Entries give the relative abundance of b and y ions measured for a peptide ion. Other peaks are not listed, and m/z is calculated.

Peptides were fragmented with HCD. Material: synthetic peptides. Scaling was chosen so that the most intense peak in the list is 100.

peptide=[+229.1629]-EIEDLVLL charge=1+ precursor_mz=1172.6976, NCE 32
359.213 : 21 <b1>
472.297 : 13 <b2>
601.339 : 15 <b3>
716.366 : 100 <b4>
829.450 : 80 <b5>
928.519 : 73 <b6>
1041.603 : 27 <b7>

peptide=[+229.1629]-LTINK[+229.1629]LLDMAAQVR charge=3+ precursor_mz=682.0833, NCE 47
175.119 : 75 <y1>
274.187 : 12 <y2>
343.254 : 61 <b1>
402.246 : 9 <y3>
444.302 : 46 <b2>
473.283 : 8 <y4>
514.847 : 41 <b5^2+>
544.320 : 11 <y5>
557.386 : 28 <b3>
571.389 : 17 <b6^2+>
627.931 : 9 <b7^2+>
671.429 : 15 <b4>
675.361 : 100 <y6>
685.445 : 84 <b8^2+>
687.410 : 4 <y10^2+>
744.432 : 4 <y11^2+>
750.965 : 14 <b9^2+>
786.483 : 9 <b10^2+>
790.388 : 16 <y7>
800.974 : 2 <y12^2+>
822.002 : 3 <b11^2+>
851.498 : 2 <y13^2+>
903.472 : 15 <y8>
935.565 : 2 <b13^2+>
1016.556 : 11 <y9>

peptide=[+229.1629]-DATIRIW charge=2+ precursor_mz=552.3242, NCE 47
205.097 : 17 <y1>
318.181 : 7 <y2>
345.197 : 32 <b1>
393.737 : 18 <b5^2+>
416.234 : 38 <b2>
474.282 : 8 <y3>
517.282 : 100 <b3>
587.366 : 7 <y4>
630.366 : 24 <b4>
688.414 : 9 <y5>
759.451 : 39 <y6>

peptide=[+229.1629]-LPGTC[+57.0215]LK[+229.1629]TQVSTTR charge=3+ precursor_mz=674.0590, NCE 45
175.119 : 99 <y1>
276.167 : 15 <y2>
343.254 : 100 <b1>
377.214 : 9 <y3>
464.246 : 22 <y4>
497.328 : 11 <b3>
563.315 : 16 <y5>
575.343 : 6 <y8^2+>
598.376 : 12 <b4>
614.878 : 15 <b7^2+>
665.402 : 4 <b8^2+>
691.373 : 16 <y6>
758.407 : 16 <b5>
762.424 : 9 <y11^2+>
790.935 : 6 <y12^2+>
792.421 : 30 <y7>
839.461 : 31 <y13^2+>
871.491 : 9 <b6>
1149.679 : 6 <y8>

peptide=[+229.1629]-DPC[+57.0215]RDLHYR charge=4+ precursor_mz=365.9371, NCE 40
175.119 : 35 <y1>
238.124 : 40 <y3^2+>
294.666 : 6 <y4^2+>
338.182 : 71 <y2>
345.197 : 100 <b1>
372.850 : 3 <y8^3+>
379.694 : 9 <b4^2+>
430.230 : 3 <y6^2+>
437.208 : 42 <b5^2+>
442.250 : 3 <b2>
475.241 : 23 <y3>
493.750 : 1 <b6^2+>
510.246 : 17 <y7^2+>
558.772 : 3 <y8^2+>
588.325 : 7 <y4>
602.281 : 3 <b3>
703.352 : 4 <y5>

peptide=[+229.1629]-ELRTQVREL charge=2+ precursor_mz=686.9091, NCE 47
132.102 : 13 <y1>
261.145 : 2 <y2>
359.213 : 100 <b1>
365.226 : 3 <b4^2+>
417.246 : 14 <y3>
429.256 : 15 <b5^2+>
451.264 : 27 <y7^2+>
472.297 : 40 <b2>
507.806 : 14 <y8^2+>
516.314 : 10 <y4>
556.841 : 15 <b7^2+>
621.362 : 6 <b8^2+>
628.398 : 5 <b3>
644.373 : 13 <y5>
729.446 : 21 <b4>
745.420 : 20 <y6>
857.504 : 7 <b5>
901.521 : 3 <y7>
1014.605 : 5 <y8>

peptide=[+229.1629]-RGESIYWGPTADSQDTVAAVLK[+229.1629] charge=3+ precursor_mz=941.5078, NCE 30
376.276 : 50 <y1>
386.271 : 3 <b1>
468.261 : 9 <b6^2+>
489.360 : 69 <y2>
561.301 : 8 <b7^2+>
572.335 : 5 <b3>
588.428 : 45 <y3>
589.811 : 13 <b8^2+>
638.338 : 3 <b9^2+>
659.465 : 63 <y4>
688.862 : 14 <b10^2+>
724.380 : 10 <b11^2+>
730.502 : 100 <y5>
772.451 : 12 <b5>
781.894 : 83 <b12^2+>
822.954 : 6 <y14^2+>
825.410 : 13 <b13^2+>
829.571 : 25 <y6>
851.465 : 12 <y15^2+>
889.439 : 19 <b14^2+>
930.619 : 30 <y7>
944.504 : 6 <y16^2+>
946.952 : 89 <b15^2+>
997.476 : 50 <b16^2+>
1045.646 : 22 <y8>
1047.010 : 41 <b17^2+>
1082.529 : 45 <b18^2+>
1118.048 : 43 <b19^2+>
1121.594 : 25 <b7>
1167.582 : 15 <b20^2+>
1173.704 : 8 <y9>
1178.616 : 16 <b8>
1224.124 : 8 <b21^2+>
1260.736 : 25 <y10>
1375.763 : 9 <y11>
1446.800 : 6 <y12>
1447.753 : 5 <b11>
1562.780 : 6 <b12>
1701.922 : 3 <y15>